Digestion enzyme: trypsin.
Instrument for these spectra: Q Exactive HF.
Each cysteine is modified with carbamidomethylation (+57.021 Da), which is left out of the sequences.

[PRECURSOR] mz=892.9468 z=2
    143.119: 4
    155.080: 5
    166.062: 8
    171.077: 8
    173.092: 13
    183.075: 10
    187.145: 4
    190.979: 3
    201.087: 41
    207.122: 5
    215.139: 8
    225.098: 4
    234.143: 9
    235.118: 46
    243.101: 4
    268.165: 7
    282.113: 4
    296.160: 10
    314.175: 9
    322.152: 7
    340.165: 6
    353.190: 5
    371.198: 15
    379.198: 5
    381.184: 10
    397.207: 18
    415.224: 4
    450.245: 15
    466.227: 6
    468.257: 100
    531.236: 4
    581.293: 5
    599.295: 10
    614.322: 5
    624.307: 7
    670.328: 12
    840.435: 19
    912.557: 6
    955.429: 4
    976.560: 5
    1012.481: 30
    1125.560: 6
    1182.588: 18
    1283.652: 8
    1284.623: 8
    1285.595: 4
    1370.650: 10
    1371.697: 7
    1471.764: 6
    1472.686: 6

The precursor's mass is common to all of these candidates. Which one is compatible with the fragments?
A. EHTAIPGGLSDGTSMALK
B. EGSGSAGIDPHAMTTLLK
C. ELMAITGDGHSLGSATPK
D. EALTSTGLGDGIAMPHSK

(D)
Ion types: b and y; matched: 0 for A, 0 for B, 0 for C and 14 for D.

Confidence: 99%
Ion assignments:
- 468.257: y4
- 235.118: int(PH)
- 201.087: b2
- 1012.481: y10
- 840.435: y8
- 397.207: b4-H2O
- 1182.588: y12
- 450.245: y4-H2O
- 371.198: y3
- 173.092: a2
- 670.328: y6
- 183.075: b2-H2O
- 599.295: y5
- 1370.650: y14
- 296.160: b3-H2O
- 234.143: y2
- 314.175: b3
- 1283.652: y13
- 215.139: int(LT)
- 322.152: int(PHS)
- 1125.560: y11
- 207.122: int(PH-CO)
- 353.190: y3-H2O
- 581.293: y5-H2O
- 187.145: int(LT-CO)
- 415.224: b4
- 225.098: int(HS)